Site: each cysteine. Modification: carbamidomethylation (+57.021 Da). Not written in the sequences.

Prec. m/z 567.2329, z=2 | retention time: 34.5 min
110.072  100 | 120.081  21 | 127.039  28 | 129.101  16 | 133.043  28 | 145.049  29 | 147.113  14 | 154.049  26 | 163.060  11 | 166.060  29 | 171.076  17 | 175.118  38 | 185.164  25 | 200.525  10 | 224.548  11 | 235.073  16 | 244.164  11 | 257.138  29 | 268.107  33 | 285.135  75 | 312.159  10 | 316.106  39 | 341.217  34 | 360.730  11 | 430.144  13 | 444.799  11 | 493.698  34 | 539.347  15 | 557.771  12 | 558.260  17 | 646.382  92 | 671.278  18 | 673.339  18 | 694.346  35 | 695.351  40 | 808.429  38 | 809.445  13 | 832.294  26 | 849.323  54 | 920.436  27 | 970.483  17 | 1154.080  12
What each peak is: 316.106 y2+ +HC, 430.144 y3+ +N, 849.323 y8+, 493.698 y9++ +H, 285.135 b2+ +FH, 832.294 y8-NH3+, 257.138 a2+, 110.072 Imm-H, 120.081 Imm-F, 133.043 Imm-C(cam)
ID: FHGGGFTNHC
How sure: leaning, 70%
Runners-up: none found
Observed mass: 1132.451 Da

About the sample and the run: Proteins were digested with trypsin. Fragmentation technique: HCD.